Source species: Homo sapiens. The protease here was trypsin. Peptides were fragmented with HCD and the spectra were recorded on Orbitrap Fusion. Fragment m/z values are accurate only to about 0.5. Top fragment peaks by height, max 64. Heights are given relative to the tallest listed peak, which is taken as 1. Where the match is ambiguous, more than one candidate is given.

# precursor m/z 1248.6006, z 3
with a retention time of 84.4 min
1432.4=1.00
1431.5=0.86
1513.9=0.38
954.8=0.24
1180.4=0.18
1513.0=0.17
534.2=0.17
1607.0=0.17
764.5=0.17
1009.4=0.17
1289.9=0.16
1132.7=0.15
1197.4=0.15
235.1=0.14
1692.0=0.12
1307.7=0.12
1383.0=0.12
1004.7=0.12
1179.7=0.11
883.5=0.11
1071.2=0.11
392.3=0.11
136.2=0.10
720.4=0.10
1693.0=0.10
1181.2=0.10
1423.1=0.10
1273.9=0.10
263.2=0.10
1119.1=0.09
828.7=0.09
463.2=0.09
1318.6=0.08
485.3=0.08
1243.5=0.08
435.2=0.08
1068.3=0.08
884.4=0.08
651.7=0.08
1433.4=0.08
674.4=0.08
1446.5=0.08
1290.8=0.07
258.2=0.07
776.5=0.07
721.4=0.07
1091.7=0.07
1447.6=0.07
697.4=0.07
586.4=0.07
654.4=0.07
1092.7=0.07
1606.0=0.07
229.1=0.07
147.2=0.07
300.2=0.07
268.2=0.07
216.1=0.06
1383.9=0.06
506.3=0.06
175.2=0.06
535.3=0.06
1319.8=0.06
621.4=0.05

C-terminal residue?
Arginine, i.e. R.

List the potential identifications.
YVEAAWYPWWEQQGFFKPEYGRPNVSAANPR
Confidence: very strong, 98%

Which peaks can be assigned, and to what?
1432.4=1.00 ?
1431.5=0.86 y24 2+
1513.9=0.38 ?
954.8=0.24 y24 3+
1180.4=0.18 ?
1513.0=0.17 y25 2+
534.2=0.17 b5
1607.0=0.17 ?
764.5=0.17 y14 2+
1009.4=0.17 ?
1289.9=0.16 y22 2+
1132.7=0.15 ?
1197.4=0.15 ?
235.1=0.14 a2
1692.0=0.12 ?
1307.7=0.12 ?
1383.0=0.12 y23 2+
1004.7=0.12 ?
1179.7=0.11 ?
883.5=0.11 b7
1071.2=0.11 y26 3+
392.3=0.11 b3
136.2=0.10 immonium Y
720.4=0.10 b6
1693.0=0.10 ?
1181.2=0.10 ?
1423.1=0.10 ?
1273.9=0.10 ?
263.2=0.10 b2
1119.1=0.09 ?
828.7=0.09 y15 2+ or y8
463.2=0.09 b4
1318.6=0.08 ?
485.3=0.08 ?
1243.5=0.08 ?
435.2=0.08 ?
1068.3=0.08 y19 2+
884.4=0.08 b7 M+1
651.7=0.08 y12 2+
1433.4=0.08 ?
674.4=0.08 ?
1446.5=0.08 ?
1290.8=0.07 ?
258.2=0.07 ?
776.5=0.07 ?
721.4=0.07 ?
1091.7=0.07 ?
1447.6=0.07 ?
697.4=0.07 y7-NH3
586.4=0.07 ?
654.4=0.07 ?
1092.7=0.07 ?
1606.0=0.07 y26 2+
229.1=0.07 y4 2+
147.2=0.07 ?
300.2=0.07 ?
268.2=0.07 ?
216.1=0.06 ?
1383.9=0.06 ?
506.3=0.06 a5
175.2=0.06 y1
535.3=0.06 b5 M+1
1319.8=0.06 ?
621.4=0.05 ?

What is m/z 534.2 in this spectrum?
m/z 534.2 is b5: the first 5 residues (YVEAA), charge 1+.

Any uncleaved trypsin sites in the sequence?
No.

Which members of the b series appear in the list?
b2, b3, b4, b5, b6 and b7.

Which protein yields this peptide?
Valine--tRNA ligase (VARS1, P26640), residues 304 to 334.